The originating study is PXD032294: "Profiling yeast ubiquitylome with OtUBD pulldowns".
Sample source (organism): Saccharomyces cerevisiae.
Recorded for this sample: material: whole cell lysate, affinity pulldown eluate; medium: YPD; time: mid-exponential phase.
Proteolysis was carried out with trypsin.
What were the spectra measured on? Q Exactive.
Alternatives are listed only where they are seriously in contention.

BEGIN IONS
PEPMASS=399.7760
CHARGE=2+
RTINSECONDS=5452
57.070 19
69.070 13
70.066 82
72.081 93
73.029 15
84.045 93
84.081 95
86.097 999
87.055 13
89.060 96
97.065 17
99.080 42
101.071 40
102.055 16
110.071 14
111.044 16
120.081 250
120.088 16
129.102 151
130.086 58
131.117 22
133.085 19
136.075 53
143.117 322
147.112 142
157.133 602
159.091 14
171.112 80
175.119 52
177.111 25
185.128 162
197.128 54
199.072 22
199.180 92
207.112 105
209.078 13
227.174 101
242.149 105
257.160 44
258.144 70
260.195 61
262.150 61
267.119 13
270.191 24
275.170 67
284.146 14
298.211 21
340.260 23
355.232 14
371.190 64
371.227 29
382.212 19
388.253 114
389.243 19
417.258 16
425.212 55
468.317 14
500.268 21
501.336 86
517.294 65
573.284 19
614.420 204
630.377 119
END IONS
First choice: AILLLQK
Match confidence: secure, 99%
Modified residues: none | Elemental formula: C38H71N9O9 | Cleavages seen: 5 of 6 | Neutral mass: 797.537 Da | Residues whose order the peaks leave open: A1-I2
What each peak is: imm(Q-NH3) 84.045, imm(K-NH3) 84.081, imm(L/I) 86.097, imm(Q) 101.071, y1-H2O 129.102, y1-NH3 130.086, y1 147.112, a2 157.133, b2 185.128, int(IL-CO) 199.180, int(IL) 227.174, int(LQ) 242.149, y2-H2O 257.160, y2-NH3 258.144, y2 275.170, b3 298.211, int(ILL) 340.260, int(LLQ) 355.232, y3-NH3 371.227, y3 388.253, int(LLLQ) 468.317, y4 501.336, y5 614.420